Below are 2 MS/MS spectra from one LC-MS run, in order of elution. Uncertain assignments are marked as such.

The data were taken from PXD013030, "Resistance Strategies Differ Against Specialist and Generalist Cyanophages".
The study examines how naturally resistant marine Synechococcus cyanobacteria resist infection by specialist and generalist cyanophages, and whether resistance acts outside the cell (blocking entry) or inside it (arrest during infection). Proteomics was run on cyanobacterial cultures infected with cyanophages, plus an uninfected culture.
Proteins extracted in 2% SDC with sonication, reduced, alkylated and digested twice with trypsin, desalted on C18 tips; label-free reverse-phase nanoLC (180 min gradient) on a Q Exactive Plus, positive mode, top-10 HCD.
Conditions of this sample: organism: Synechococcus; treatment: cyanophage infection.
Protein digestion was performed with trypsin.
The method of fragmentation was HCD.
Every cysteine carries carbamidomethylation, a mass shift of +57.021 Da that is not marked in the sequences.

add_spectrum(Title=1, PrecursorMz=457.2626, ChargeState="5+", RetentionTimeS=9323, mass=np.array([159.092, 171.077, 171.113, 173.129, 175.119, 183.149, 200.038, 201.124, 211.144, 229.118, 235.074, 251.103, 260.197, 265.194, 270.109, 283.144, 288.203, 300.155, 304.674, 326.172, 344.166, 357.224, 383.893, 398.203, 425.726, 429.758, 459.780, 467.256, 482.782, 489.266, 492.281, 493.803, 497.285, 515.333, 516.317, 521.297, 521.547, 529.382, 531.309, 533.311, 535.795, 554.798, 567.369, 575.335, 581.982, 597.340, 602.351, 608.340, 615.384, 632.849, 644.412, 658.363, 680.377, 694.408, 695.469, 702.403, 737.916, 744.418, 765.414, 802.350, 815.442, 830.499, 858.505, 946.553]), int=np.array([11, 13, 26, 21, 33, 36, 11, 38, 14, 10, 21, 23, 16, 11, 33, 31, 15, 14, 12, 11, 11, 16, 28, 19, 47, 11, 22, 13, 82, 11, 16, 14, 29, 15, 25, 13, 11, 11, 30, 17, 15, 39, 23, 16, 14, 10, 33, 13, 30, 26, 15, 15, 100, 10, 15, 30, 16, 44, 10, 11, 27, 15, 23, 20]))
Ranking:
1. RLSPIKPGDPIDYKDVDLLK	high, 99%
Mods: none
Precursor mass error: +3.7 ppm
Intensity explained: 25%
Backbone bonds with an ion: 8 of 19
Ions assigned:
- 260.20: y2
- 270.11: internal-PGD
- 326.17: internal-DPI
- 357.22: b3
- 398.20: internal-KPGD
- 482.78: b9++
- 497.29: y8++
- 531.31: b10++
- 554.80: y9++
- 608.34: internal-PIKPGD
- 702.40: y6
- 830.50: y7
- 946.55: b9-H2O

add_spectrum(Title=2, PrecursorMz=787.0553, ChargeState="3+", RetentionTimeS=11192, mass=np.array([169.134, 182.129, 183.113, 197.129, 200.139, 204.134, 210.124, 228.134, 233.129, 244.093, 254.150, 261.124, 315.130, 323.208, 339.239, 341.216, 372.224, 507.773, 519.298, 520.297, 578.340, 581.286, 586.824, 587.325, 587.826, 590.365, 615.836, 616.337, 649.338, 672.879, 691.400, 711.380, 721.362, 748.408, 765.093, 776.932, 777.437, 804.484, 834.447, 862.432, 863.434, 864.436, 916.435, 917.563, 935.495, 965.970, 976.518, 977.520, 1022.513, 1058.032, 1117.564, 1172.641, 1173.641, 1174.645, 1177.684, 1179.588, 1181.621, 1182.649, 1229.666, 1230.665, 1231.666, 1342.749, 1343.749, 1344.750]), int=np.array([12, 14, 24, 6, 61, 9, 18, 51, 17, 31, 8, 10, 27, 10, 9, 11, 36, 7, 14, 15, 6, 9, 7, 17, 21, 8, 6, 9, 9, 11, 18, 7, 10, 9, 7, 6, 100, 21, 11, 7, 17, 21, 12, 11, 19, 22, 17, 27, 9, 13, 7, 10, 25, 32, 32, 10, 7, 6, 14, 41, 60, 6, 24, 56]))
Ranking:
1. DEAIVCNIGHFDNEIDVASLK	low, 60%
Ions assigned:
- 916.44: y16++
- 965.97: y17++
- 1022.51: y18++
- 1058.03: y19++